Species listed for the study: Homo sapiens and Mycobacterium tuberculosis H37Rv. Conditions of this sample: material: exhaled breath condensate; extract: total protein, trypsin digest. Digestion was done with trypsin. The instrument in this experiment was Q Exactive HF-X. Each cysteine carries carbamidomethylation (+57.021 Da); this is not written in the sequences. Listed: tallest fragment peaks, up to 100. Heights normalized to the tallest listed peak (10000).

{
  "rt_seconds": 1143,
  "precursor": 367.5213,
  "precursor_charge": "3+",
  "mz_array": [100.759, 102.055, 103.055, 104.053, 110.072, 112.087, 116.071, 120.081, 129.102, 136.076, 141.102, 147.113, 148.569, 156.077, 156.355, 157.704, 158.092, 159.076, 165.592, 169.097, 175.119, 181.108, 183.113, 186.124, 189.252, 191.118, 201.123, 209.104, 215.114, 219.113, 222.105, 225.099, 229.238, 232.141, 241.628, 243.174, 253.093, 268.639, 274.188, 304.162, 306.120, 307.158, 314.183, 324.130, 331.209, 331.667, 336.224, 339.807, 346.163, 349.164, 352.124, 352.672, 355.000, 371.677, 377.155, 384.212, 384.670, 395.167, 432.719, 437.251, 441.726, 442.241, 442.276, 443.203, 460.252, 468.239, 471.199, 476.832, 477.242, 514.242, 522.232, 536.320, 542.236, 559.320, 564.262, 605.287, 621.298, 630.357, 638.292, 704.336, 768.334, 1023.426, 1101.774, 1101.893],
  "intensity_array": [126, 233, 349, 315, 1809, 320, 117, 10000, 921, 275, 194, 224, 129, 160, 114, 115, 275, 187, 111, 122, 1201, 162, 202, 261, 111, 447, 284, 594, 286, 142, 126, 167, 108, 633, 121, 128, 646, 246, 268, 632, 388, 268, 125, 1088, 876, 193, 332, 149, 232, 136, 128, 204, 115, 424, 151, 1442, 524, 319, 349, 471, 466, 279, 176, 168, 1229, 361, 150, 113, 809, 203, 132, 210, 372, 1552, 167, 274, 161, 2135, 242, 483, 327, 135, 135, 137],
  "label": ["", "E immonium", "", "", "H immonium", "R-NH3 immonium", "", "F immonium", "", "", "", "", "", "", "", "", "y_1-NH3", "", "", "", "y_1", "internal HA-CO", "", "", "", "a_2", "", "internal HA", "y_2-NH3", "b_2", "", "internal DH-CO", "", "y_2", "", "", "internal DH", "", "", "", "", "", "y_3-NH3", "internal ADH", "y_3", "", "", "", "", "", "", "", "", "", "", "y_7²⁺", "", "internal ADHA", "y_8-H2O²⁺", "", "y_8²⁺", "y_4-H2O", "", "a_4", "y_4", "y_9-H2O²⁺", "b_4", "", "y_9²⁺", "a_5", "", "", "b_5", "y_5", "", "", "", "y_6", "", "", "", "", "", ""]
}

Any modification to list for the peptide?
The answer is no.

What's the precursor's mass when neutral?
1099.542 Da, calculated as (m/z − 1.00728) × 3.

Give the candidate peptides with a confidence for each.
1. FADHAVEVGR, 0.99

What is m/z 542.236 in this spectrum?
m/z 542.236 corresponds to b_5, i.e. the first 5 residues (FADHA), charge 1+.

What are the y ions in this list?
y1, y2, y3, y4, y5, y6, y7, y8 and y9.

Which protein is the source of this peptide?
Phosphate-specific transport system accessory protein PhoU homolog 1 (phoU1, P9WI97, Mycobacterium tuberculosis), residues 193 to 202.